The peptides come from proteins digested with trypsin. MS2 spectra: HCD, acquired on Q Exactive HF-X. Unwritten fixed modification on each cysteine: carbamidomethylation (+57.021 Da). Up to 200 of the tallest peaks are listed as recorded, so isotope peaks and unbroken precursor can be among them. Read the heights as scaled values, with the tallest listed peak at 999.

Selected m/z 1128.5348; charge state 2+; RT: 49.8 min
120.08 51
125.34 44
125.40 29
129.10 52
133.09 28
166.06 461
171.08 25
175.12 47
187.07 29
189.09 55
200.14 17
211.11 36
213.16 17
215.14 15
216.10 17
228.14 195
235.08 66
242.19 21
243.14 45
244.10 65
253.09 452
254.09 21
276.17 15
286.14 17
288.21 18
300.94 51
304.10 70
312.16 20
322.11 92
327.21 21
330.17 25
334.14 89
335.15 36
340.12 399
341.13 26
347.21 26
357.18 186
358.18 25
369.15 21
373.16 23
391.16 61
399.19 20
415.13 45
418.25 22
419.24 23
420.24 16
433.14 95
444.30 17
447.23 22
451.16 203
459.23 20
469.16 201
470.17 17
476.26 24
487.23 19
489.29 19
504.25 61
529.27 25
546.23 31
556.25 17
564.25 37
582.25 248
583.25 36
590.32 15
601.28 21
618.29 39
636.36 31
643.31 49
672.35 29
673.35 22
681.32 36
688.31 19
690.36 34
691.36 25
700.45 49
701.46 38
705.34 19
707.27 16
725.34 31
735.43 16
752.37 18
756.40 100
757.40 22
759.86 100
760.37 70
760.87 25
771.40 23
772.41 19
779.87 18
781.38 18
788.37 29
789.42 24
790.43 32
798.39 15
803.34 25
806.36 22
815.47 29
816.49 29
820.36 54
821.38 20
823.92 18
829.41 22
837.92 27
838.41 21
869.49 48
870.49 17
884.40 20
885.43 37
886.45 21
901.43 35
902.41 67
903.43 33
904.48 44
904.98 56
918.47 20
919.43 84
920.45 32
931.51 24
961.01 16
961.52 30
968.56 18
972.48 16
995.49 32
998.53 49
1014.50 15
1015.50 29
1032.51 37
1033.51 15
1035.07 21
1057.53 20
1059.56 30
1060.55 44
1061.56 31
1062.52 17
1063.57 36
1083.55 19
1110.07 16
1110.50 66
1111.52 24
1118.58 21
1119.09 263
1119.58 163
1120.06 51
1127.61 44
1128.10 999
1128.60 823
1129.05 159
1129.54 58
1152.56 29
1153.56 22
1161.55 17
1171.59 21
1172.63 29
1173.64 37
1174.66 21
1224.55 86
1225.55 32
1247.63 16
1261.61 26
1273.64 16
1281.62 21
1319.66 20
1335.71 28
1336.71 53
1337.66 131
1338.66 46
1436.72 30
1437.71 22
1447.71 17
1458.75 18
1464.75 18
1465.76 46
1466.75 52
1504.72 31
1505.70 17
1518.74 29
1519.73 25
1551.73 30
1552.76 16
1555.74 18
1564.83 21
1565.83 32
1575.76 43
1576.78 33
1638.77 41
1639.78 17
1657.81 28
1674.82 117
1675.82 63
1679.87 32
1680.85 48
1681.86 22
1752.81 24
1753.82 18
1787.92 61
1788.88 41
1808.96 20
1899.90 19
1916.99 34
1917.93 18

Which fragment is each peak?
166.06  y1+
253.09  y2+
340.12  y3+
582.25  y5+
451.16  y4-H2O+
469.16  y4+
228.14  b2+
357.18  b3+
1674.82  b15+
322.11  y3-H2O+
1224.55  y11+
919.43  b8+
902.41  b8-NH3+
1110.50  y10+
235.08  y2-H2O+
244.10  internal-NE
1675.82  b15+ M+1
1787.92  b16+
391.16  internal-NEF
504.25  b4+
189.09  y2-CH4SO+
820.36  b7+
120.08  imm. F
243.14  internal-IE
1575.76  b14+
1638.77  y15+
618.29  b5+
1032.51  b9+
564.25  y5-H2O+
211.11  b2-NH3+
583.25  y5+ M+1
681.32  y6+
995.49  y9+
1225.55  y11+ M+1
1504.72  b13+
1551.73  y14+
1436.72  y13+
187.07  internal-DA
837.92  b15++
341.13  y3+ M+1
330.17  internal-IES
358.18  b3+ M+1
1111.52  y10+ M+1
1752.81  y16+
1437.71  y13+ M+1
829.41  b15-NH3++
254.09  y2+ M+1
327.21  internal-VLN
601.28  b5-NH3+
487.23  b4-NH3+
688.31  b6-NH3+
1899.90  y17+
1753.82  y16+ M+1
779.87  b14-NH3++
213.16  internal-VL
216.10  internal-NE-CO
470.17  y4+ M+1
200.14  a2+
286.14  internal-DAV
1639.78  y15+ M+1
1273.64  y12-CH4SO+
1033.51  b9+ M+1
1014.50  b9-H2O+
215.14  internal-IE-CO

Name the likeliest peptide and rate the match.
INEFNSDVLNDKDAVIESSM[Oxidation] (confidence 99%)

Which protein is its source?
L-cystine uptake protein TcyP (CKN69_05970, A0A4R9CJ90, Carnobacterium divergens), residues 445 to 464.

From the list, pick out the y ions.
y1, y2, y3, y4, y5, y6, y9, y10, y11, y13, y14, y15, y16 and y17.

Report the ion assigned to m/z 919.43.
The peak at m/z 919.43 is the ion b8+, which here means the first 8 residues (INEFNSDV), charge 1+.